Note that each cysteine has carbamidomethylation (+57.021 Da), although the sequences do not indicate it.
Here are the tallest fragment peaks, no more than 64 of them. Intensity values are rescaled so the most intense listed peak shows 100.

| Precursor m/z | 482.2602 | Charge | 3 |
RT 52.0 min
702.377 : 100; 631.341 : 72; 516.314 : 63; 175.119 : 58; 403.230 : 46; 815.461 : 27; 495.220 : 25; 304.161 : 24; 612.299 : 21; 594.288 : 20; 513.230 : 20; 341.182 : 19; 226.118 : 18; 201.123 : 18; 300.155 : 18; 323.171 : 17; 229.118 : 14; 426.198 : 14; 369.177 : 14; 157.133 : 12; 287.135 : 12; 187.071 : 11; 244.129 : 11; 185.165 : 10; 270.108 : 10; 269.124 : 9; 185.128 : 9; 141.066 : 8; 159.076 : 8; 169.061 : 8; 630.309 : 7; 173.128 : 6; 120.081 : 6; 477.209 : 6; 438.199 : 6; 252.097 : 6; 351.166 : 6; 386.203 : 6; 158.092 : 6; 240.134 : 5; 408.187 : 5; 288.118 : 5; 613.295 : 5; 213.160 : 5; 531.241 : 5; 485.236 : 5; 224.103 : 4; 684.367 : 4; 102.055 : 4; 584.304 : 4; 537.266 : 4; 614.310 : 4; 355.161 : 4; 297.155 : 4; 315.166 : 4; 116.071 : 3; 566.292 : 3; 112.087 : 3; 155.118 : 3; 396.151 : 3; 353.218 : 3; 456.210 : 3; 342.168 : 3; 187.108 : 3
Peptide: EGTVGSVIADLVER [0.99]
Mods: none
Error: +1.3 ppm
Taxon: Methanothermobacter thermautotrophicus
Neutral mass: 1443.759 Da
Order not fixed by the main ion series: E1-G2, V4-S6
Annotation:
102.055 a1
112.087 imm(R-NH3)
157.133 internal IA-CO
158.092 y1-NH3
159.076 a2
169.061 b2-H2O
173.128 internal TV-CO
175.119 y1
185.128 internal IA
185.165 internal VI-CO
187.071 b2
187.108 internal SV
201.123 internal TV
213.160 internal VI
226.118 internal VGS-H2O
229.118 internal DL
244.129 internal VGS
270.108 b3-H2O
287.135 y2-NH3
288.118 b3
300.155 internal IAD
304.161 y2
315.166 internal GTVG
369.177 b4-H2O
386.203 y3-NH3
403.230 y3
426.198 b5-H2O
513.230 b6-H2O
516.314 y4
531.241 b6
612.299 b7-H2O
614.310 y5-NH3
630.309 b7
631.341 y5
684.367 y6-H2O
702.377 y6
815.461 y7

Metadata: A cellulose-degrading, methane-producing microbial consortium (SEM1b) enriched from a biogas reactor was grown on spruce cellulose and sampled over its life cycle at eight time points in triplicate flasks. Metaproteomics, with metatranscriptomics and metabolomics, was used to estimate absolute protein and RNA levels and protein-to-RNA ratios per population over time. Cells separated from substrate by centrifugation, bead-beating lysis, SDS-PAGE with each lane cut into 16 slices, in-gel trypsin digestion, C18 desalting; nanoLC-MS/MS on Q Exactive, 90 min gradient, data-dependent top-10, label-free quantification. Recorded for this sample: organism: SEM1b microbial consortium (Ruminiclostridium thermocellum, Coprothermobacter proteolyticus, Methanothermobacter thermautotrophicus and others); material: cells from culture; medium: spruce cellulose medium; time: 23 h. Peptides were produced with trypsin as the protease. Peptides were fragmented with HCD and the spectra were recorded on Q Exactive.